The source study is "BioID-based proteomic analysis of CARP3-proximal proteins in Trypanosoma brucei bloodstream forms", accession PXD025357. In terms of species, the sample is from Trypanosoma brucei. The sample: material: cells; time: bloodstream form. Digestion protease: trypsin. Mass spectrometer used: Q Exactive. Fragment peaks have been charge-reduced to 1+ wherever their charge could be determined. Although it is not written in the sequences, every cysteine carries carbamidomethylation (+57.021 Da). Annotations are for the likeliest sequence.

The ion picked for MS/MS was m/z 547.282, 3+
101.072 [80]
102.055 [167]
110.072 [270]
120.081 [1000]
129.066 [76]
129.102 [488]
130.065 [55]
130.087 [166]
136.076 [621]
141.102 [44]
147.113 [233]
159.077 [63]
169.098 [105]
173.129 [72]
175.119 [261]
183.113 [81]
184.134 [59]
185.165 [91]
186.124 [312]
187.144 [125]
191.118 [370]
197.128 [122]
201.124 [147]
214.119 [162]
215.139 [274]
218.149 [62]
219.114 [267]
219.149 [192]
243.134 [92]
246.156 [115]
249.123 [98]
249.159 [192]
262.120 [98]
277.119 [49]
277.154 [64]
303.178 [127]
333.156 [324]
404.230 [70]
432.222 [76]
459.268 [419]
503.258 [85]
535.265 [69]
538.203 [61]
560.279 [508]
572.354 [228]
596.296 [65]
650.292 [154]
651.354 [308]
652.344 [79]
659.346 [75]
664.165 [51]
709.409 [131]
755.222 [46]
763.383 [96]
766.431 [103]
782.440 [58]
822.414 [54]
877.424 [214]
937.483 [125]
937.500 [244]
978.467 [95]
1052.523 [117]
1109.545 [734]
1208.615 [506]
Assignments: 101.07 = internal GA-CO; 110.07 = immonium H; 120.08 = immonium F; 129.07 = internal GA; 175.12 = y1; 186.12 = internal NV-CO; 191.12 = a2; 214.12 = internal NV; 219.11 = b2; 246.16 = y2; 262.12 = internal FN; 303.18 = y3; 333.16 = b3; 404.23 = a4; 432.22 = b4; 459.27 = y5; 572.35 = y6; 596.30 = y13-NH3++; 709.41 = y7; 766.43 = y8; 937.50 = y10; 1052.52 = y11; 1109.55 = y12; 1208.62 = y13
Best candidate: AFNVVGDGNGHIGVGAR
Posterior probability: 99%
Not ruled out: none
Modifications: none; Calculated monoisotopic mass: 1638.8227 Da; Bonds covered: 13 of 16; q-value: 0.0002; From protein: Small ribosomal subunit protein uS5 (Tb10.61.1960, Q388D3); Taxon: Trypanosoma brucei; Neutral mass: 1638.824 Da; Order not fixed by the main ion series: A1-F2, G8-N9, G13-V14